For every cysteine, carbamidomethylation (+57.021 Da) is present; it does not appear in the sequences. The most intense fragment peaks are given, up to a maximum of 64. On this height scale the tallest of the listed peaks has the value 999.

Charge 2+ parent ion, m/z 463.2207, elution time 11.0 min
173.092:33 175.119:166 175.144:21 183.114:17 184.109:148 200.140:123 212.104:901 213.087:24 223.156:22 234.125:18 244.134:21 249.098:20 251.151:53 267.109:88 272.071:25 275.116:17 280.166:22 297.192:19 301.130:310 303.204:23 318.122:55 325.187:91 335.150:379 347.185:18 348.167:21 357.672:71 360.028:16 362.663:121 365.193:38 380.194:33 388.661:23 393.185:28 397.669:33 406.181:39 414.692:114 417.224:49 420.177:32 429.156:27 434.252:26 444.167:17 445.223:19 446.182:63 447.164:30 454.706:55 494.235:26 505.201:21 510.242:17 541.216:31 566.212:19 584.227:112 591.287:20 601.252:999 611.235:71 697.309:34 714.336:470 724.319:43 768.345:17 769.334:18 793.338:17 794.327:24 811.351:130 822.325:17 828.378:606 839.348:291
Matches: {"PNIHECR": 0.98}
Molecular formula: C37H60N14O12S | Precursor error: +3.5 ppm | Share of listed intensity explained: 79% | Bonds covered: 5 of 6 | Cleavage: one end was not made by the enzyme
Labelled peaks:
y1 175.119
a2 184.109
b2 212.104
int. IH-CO 223.156
int. HE-H2O 249.098
int. IH 251.151
int. HE 267.109
a3 297.192
y4(2+) 301.130
y2-NH3 318.122
b3 325.187
y2 335.150
y5(2+) 357.672
int. NIH 365.193
int. IHE 380.194
y6-NH3(2+) 406.181
y6(2+) 414.692
b4-NH3 445.223
y3-H2O 446.182
y3-NH3 447.164
precursor-NH3(2+) 454.706
int. NIHE 494.235
y4-NH3 584.227
b5 591.287
y4 601.252
y5-NH3 697.309
y5 714.336
y6-NH3 811.351
y6 828.378

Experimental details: Organism: Mustela nigripes. Semen from wild and captive black-footed ferrets kept on different diets (wild prairie dog diet, control horsemeat diet, vitamin E supplemented diet, carcass diet) was profiled by proteomics and transcriptomics to explore links between diet, captivity and fertility. For proteomics, semen from animals of the same diet group was pooled because protein amounts were small. The peptides result from digestion with trypsin.